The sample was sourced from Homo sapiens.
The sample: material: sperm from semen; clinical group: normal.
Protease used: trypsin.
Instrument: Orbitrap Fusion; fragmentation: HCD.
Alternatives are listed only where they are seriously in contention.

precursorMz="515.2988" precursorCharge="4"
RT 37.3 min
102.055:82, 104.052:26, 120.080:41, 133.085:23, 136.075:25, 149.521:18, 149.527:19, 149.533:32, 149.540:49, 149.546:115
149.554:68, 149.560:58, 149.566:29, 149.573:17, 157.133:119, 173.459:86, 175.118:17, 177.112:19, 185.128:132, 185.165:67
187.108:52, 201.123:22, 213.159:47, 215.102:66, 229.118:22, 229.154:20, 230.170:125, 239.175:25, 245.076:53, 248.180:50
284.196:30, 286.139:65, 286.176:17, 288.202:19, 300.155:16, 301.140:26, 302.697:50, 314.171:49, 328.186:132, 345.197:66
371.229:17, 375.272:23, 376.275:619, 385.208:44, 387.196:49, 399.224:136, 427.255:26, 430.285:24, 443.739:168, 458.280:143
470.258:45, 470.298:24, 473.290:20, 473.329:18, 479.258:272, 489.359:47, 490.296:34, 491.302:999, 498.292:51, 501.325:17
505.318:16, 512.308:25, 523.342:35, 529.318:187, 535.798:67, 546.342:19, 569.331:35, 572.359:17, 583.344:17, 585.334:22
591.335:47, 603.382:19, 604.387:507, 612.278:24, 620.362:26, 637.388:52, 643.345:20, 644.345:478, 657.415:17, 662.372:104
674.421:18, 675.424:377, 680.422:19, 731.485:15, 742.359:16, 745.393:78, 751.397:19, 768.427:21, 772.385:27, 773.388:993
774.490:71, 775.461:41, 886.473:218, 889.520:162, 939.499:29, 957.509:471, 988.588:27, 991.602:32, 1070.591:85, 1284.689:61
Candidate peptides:
* (tmt)-DLADELALVDVALDK(tmt) | firm, 99%
Modified residues: a TMT 6/10/11-plex tag on the N-terminus and a TMT 6/10/11-plex tag on K15 | Molecular formula: C86[13C]8H158N18[15N]2O30 | Intensity explained: 75% | Backbone bonds with an ion: 14 of 14 | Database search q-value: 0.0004 | Organism: Homo sapiens | Order not shown by the fragments: none
Peak identities: 376.275 is y_1, 491.302 is y_2, 604.387 is y_3, 302.697 is y_3(2+), 675.424 is y_4, 774.490 is y_5, 889.520 is y_6, 988.588 is y_7, 345.197 is b_1, 458.280 is b_2, 529.318 is b_3, 644.345 is b_4, 773.388 is b_5, 886.473 is b_6, 957.509 is b_7, 1070.591 is b_8, 1284.689 is b_10, 473.290 is y_2-H2O, 657.415 is y_4-H2O, 939.499 is b_7-H2O, 430.285 is a_2, 501.325 is a_3, 745.393 is a_5, 157.133 is int LA-CO, 185.128 is int LA, 185.165 is int LV-CO, 187.108 is int VD-CO, 201.123 is int LD-CO, 213.159 is int LV, 215.102 is int VD, 229.118 is int LD, 245.076 is int DE, 284.196 is int ALV, 286.139 is int DVA, 300.155 is int LAD, 314.171 is int ELA, 328.186 is int LVD, 385.208 is int VDVA, 399.224 is int ALVD, 427.255 is int ELAL, 102.055 is imm E, 230.170 is intact tag